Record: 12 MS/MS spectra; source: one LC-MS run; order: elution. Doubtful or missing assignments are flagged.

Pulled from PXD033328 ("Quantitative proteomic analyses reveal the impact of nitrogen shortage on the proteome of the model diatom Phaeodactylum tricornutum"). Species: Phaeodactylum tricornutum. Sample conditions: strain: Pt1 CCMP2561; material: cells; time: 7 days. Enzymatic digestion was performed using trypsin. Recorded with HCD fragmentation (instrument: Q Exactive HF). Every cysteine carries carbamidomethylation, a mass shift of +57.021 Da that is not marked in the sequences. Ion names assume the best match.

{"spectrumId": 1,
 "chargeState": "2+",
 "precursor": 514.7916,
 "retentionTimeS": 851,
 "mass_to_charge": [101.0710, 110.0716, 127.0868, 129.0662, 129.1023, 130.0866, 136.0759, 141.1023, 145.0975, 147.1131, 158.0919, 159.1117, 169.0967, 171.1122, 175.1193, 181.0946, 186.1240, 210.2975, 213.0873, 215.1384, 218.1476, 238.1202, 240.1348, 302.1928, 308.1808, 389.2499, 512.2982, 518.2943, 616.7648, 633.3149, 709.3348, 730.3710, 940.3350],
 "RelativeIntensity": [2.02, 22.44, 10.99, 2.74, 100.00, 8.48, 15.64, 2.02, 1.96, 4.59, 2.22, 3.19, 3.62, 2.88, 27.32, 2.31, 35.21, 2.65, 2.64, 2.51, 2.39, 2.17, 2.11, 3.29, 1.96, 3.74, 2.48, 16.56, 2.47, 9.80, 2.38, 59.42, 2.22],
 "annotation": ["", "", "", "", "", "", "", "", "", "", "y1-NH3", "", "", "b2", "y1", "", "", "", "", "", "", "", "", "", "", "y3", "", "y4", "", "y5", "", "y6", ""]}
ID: LGKPDETIR
Posterior probability: 95%
Also possible: none
Mass error: +2.4 ppm; Intensity explained: 33%; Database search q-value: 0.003; Source protein: Alanine glyoxylate aminotransferase (PHATRDRAFT_49601, B7GB64); Location: 434-442; Species: Phaeodactylum tricornutum

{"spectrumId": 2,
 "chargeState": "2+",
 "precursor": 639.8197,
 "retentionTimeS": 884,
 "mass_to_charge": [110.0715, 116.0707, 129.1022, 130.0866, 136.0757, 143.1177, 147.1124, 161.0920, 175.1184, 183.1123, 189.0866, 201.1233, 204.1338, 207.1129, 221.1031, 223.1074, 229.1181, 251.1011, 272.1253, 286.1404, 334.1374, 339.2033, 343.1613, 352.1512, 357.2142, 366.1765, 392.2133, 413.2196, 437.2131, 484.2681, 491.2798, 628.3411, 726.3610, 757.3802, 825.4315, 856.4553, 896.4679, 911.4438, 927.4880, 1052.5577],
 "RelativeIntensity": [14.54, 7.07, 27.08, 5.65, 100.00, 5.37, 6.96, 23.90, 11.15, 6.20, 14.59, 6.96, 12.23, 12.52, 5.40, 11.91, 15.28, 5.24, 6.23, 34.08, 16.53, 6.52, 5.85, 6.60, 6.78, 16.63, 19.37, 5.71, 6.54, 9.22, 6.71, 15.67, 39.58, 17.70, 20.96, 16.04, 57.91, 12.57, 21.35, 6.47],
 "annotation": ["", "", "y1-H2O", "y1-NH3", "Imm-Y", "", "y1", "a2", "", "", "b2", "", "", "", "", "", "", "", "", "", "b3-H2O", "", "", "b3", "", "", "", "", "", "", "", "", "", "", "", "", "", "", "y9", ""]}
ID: STYPPGTADNKK
Posterior probability: 50%
Also possible: anything else 50%

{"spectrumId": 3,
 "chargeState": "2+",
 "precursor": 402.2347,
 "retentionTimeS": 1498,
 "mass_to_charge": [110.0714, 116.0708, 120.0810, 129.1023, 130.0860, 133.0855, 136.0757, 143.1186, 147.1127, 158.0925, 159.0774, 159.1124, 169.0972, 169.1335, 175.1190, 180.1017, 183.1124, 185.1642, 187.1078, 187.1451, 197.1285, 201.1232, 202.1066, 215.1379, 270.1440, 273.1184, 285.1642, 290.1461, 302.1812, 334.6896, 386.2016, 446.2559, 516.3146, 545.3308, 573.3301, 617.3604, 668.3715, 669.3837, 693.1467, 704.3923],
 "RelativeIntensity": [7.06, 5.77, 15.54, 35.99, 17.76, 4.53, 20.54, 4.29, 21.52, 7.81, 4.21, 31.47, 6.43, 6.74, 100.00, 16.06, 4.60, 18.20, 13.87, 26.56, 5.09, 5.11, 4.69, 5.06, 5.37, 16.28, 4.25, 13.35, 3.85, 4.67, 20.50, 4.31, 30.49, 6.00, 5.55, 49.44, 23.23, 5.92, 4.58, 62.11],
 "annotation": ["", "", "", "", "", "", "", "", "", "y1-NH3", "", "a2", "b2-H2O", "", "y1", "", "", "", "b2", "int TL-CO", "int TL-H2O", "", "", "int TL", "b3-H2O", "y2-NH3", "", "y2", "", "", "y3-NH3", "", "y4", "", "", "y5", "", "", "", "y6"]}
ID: VSTLLDR
Posterior probability: 90%
Also possible: none
Mass error: -0.0 ppm; Intensity explained: 61%; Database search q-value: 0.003

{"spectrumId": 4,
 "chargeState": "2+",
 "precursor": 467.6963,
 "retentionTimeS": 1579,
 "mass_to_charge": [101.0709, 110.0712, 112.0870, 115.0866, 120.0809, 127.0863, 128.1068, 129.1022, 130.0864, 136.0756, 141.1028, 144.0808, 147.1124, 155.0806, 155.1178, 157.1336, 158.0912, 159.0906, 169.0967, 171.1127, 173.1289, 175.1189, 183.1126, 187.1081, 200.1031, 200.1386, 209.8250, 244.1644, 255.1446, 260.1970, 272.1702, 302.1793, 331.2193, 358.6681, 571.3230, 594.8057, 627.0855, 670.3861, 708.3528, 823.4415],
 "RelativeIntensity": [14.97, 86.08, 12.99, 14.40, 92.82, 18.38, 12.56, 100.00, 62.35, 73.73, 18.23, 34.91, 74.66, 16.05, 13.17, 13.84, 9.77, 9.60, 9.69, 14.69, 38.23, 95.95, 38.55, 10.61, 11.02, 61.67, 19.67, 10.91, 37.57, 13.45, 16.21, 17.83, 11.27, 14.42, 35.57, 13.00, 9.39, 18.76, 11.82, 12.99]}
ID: unassigned

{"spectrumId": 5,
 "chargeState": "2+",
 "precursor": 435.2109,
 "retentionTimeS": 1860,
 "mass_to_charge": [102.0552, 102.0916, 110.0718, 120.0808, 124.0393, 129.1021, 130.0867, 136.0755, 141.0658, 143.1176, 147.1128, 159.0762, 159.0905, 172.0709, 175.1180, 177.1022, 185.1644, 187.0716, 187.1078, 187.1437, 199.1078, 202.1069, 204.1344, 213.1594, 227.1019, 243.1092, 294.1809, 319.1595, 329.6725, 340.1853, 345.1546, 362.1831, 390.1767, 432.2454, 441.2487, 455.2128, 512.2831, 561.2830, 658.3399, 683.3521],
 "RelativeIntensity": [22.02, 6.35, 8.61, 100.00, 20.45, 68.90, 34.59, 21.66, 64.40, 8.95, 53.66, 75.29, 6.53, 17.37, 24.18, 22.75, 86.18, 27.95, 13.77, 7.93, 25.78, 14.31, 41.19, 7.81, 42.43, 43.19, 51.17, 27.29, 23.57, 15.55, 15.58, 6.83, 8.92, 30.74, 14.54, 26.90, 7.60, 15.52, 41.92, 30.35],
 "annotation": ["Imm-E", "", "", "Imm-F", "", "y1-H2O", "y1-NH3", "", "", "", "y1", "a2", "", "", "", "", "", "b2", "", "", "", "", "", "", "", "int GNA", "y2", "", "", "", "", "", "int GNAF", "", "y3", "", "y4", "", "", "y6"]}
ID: GEGNAFFK
Posterior probability: 90%
Also possible: none
Mass error: -0.8 ppm; Intensity explained: 46%; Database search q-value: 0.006; Source protein: Uncharacterized protein (PTTT1_LOCUS17549, A0A8J9X3T6); Location: 11-18; Species: Phaeodactylum tricornutum

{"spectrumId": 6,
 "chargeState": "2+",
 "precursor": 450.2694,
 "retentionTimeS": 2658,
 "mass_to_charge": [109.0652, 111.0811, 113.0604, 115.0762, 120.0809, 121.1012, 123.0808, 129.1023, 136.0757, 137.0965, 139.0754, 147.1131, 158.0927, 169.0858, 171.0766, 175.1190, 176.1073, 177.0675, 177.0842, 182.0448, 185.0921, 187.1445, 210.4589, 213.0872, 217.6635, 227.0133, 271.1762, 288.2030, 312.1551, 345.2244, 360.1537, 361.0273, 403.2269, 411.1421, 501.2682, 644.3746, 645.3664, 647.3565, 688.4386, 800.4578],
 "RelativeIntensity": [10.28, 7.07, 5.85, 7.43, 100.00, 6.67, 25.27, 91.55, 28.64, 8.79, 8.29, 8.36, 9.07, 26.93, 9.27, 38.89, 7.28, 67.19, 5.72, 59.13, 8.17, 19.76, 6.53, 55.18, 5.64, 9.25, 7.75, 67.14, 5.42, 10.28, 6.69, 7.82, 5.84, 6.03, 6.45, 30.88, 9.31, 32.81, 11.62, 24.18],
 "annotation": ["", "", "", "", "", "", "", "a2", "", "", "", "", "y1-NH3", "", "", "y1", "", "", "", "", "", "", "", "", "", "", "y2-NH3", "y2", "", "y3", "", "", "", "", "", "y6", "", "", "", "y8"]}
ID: VGVGLEGLR
Posterior probability: 80%
Also possible: anything else 20%

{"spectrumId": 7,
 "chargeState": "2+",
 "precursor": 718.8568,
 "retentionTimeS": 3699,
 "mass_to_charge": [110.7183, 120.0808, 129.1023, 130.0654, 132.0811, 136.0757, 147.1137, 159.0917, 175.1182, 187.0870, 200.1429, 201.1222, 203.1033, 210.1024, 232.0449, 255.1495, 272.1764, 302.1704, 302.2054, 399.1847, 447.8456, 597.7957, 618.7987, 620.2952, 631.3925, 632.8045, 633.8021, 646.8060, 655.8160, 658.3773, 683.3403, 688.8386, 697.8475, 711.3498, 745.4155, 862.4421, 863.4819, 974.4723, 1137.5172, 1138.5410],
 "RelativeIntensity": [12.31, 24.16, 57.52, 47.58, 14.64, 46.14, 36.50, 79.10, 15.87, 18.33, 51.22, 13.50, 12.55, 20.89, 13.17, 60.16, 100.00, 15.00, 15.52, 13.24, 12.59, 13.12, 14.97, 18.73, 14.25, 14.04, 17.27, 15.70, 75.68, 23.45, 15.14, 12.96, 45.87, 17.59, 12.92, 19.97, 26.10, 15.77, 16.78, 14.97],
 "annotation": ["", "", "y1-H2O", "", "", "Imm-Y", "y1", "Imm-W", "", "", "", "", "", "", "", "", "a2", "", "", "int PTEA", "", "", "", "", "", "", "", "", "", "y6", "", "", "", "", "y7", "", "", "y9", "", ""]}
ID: WLYDNSPTEALK
Posterior probability: 75%
Also possible: anything else 25%

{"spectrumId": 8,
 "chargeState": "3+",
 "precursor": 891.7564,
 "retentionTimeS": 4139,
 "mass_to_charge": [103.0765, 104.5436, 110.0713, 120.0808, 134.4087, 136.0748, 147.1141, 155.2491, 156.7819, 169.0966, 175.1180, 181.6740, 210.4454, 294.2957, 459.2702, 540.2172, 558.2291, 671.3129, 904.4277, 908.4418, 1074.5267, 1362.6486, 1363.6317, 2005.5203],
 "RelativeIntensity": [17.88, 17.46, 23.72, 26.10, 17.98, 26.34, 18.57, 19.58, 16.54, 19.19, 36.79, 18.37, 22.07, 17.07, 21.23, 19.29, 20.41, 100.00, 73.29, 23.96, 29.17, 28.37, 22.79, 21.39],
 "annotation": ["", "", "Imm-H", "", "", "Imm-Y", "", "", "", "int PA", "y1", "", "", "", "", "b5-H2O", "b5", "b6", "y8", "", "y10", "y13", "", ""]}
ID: EHGYAIPAVNCVSNSGINACLEAAR
Posterior probability: 90%
Also possible: none
Mass error: +1.4 ppm; Intensity explained: 57%; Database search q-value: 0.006; Source protein: fructose-bisphosphate aldolase (FbaC2, Q84X64); Location: 83-107; Species: Phaeodactylum tricornutum

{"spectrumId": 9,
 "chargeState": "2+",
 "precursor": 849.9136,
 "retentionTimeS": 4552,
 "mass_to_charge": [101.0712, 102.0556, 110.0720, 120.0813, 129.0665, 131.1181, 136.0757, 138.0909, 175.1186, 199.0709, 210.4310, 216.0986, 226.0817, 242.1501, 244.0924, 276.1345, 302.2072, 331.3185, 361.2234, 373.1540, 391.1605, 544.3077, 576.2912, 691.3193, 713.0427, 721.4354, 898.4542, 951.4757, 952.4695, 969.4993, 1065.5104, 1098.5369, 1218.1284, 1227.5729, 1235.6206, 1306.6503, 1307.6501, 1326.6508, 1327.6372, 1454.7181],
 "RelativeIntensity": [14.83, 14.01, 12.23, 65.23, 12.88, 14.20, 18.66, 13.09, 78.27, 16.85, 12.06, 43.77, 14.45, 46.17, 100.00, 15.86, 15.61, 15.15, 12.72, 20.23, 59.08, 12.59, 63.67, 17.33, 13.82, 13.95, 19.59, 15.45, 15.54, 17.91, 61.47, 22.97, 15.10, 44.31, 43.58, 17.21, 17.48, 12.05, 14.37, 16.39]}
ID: unidentified

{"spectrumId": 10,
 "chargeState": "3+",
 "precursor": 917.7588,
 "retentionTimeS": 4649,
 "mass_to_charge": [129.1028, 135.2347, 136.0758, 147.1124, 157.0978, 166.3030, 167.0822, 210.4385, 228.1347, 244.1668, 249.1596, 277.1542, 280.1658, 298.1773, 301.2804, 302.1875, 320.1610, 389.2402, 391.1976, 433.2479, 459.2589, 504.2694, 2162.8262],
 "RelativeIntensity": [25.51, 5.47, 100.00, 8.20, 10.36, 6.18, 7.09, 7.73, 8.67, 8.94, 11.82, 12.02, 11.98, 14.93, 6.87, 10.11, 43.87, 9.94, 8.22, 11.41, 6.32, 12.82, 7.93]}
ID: no peptide assigned

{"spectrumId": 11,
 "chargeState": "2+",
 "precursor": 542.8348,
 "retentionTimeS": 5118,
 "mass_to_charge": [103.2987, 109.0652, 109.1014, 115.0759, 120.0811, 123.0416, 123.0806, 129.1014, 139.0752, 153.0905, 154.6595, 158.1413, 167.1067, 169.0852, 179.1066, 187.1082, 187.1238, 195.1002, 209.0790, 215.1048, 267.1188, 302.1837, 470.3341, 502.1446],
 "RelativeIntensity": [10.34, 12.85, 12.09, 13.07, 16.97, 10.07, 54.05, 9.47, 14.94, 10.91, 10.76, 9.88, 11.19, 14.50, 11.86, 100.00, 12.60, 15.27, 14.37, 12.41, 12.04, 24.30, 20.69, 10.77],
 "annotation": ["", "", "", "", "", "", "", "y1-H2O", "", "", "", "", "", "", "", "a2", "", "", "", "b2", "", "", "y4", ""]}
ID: DVLSLSPILK
Posterior probability: 55%
Also possible: anything else 45%

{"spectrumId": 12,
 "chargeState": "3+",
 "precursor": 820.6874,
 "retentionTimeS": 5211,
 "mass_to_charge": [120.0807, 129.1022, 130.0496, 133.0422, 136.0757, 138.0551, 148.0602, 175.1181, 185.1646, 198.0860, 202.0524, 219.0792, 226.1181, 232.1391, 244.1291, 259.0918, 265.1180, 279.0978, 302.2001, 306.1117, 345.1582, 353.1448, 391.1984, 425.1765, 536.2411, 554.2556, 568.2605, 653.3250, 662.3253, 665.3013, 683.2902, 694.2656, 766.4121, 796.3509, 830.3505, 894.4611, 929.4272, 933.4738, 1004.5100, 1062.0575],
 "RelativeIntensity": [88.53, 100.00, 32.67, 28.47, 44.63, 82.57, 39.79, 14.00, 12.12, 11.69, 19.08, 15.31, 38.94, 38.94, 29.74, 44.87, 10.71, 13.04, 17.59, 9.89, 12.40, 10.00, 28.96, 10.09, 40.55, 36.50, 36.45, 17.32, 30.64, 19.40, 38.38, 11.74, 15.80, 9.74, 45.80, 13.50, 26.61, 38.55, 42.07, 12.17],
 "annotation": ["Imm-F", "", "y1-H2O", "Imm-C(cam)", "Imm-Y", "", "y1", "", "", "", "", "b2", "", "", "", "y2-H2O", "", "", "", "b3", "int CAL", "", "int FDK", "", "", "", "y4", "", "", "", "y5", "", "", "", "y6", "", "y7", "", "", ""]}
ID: AM[+15.9949]SNSFGFGGTNCALVFDKYEE
Posterior probability: 90%
Also possible: none
Mass error: -0.2 ppm; Intensity explained: 41%; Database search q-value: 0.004; Source protein: beta-ketoacyl-[acyl-carrier-protein] synthase I (A0A172E6T0); Location: 80-101; Species: Phaeodactylum tricornutum